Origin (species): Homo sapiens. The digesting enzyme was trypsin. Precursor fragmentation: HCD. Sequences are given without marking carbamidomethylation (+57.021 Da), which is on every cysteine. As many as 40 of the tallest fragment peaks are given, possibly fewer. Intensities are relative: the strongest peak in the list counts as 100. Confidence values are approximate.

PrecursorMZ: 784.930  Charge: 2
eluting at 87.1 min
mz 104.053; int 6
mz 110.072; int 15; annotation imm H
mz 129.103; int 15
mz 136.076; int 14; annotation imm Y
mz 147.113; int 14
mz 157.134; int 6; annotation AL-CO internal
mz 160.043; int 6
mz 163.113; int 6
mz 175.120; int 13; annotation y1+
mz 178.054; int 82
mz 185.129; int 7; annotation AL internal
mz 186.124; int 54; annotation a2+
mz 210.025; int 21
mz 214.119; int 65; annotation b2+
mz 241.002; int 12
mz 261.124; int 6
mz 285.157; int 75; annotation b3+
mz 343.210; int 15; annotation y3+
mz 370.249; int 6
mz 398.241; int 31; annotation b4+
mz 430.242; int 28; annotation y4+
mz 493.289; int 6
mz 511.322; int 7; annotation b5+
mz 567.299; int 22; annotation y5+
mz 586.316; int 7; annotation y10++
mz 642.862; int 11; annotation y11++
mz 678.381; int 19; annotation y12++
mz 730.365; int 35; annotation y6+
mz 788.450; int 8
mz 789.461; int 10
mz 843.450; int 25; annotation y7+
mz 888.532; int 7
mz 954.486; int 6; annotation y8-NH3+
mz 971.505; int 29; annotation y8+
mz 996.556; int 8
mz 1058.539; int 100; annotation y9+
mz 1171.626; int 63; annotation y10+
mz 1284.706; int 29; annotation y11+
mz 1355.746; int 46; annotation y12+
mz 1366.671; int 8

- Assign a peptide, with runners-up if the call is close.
  NVALLSQLYHSPAR
Reliability: 99%

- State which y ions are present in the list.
  y1, y3, y4, y5, y6, y7, y8, y9, y10, y11 and y12.

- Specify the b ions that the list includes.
  b2, b3, b4 and b5.

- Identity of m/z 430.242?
  Ion: y4+. m/z: 430.242. Corresponds to the last 4 residues (SPAR), charge 1+.